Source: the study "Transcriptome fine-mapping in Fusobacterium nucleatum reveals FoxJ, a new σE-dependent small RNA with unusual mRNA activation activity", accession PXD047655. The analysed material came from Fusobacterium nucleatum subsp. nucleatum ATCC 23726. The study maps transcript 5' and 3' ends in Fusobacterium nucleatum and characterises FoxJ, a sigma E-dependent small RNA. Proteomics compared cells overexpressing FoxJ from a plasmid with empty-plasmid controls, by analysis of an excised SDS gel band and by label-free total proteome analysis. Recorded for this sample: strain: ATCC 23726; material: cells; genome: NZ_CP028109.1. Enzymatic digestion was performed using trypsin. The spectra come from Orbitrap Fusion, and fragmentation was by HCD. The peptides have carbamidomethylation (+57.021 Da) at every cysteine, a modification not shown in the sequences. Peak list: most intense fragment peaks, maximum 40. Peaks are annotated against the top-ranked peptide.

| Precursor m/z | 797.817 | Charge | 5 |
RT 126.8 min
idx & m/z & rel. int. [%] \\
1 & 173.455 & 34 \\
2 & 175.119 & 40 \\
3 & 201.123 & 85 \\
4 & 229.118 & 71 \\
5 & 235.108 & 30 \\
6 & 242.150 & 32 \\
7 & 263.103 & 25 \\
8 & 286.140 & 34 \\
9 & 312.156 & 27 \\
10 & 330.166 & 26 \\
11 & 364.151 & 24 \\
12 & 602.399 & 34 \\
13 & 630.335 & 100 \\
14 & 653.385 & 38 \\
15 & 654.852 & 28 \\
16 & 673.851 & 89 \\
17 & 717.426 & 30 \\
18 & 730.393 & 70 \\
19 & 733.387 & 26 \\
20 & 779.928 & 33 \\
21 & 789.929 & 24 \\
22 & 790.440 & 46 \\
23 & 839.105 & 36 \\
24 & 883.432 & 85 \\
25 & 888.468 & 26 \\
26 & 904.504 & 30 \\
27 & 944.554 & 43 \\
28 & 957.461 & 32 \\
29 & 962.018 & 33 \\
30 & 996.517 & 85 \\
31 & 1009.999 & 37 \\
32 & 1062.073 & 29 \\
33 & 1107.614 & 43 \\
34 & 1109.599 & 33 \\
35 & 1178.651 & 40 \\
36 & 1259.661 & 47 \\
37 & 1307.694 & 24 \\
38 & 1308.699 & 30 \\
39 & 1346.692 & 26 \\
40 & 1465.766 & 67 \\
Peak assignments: 175.119 = y1 | 201.123 = internal LS | 235.108 = internal DF-28 | 242.150 = internal LQ | 263.103 = internal DF | 630.335 = y11(2+) | 653.385 = y5 | 654.852 = b12(2+) | 673.851 = y12(2+) | 730.393 = y13(2+) | 779.928 = y14(2+) | 790.440 = y6 | 883.432 = b8 | 996.517 = b9 | 1009.999 = y18(2+) | 1109.599 = b10 | 1259.661 = y11 | 1308.699 = b12 | 1346.692 = y12
Candidate sequences:
* IGHFVEAEILQAIGIDFIDESEVLSPADSVHHVNKR (confidence 0.90)
Molecular formula: C178H278N48O56; Monoisotopic mass: 3984.0381 Da; Bonds covered: 12 of 35; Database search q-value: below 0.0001; Precursor neutral mass: 3984.049 Da
Further peaks fit a co-eluting peptide: IDGYTDFIGTEAYNLDLSVKR [z=3] - 229.118 = b2 | 286.140 = b3 | 602.399 = y5 | 717.426 = y6 | 944.554 = y8 | 1107.614 = y9 | 1178.651 = y10 | 1307.694 = y11 | 1465.766 = y13